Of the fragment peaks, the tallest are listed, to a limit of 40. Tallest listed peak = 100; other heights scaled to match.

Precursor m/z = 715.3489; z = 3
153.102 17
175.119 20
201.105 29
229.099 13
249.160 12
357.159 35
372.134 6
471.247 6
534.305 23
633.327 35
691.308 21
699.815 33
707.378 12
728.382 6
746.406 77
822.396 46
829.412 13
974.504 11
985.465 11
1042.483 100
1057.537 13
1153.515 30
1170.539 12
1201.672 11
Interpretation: FKDEIIPMQGYDENGFLK
Confidence: 90%
Mods: none
Theoretical neutral mass: 2143.0296 Da
Precursor error: -2.2 ppm
Share of listed intensity explained: 79%
Bond coverage: 7 of 17
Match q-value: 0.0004
Species: Pseudomonas putida
Neutral mass: 2143.025 Da
Order not shown by the fragments: F1-I5, P7-M8, E13-K18
Identified fragments:
mz,ion
707.378,y6
822.396,y7
985.465,y8
1042.483,y9
1170.539,y10
699.815,y12²⁺
633.327,b5
746.406,b6
974.504,b8
1153.515,y10-NH3
691.308,y12-NH3²⁺
201.105,PM-CO internal
229.099,PM internal
357.159,PMQ internal
471.247,DEII internal

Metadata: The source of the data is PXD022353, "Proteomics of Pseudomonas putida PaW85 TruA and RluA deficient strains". Taxonomy: Pseudomonas putida KT2440. Recorded for this sample: strain: PaW85 (KT2440 isogenic); material: whole cells; genotype: wild type; medium: M9 glucose + casamino acids; time: mid-log phase. Enzyme: trypsin. The data come from LTQ Orbitrap XL.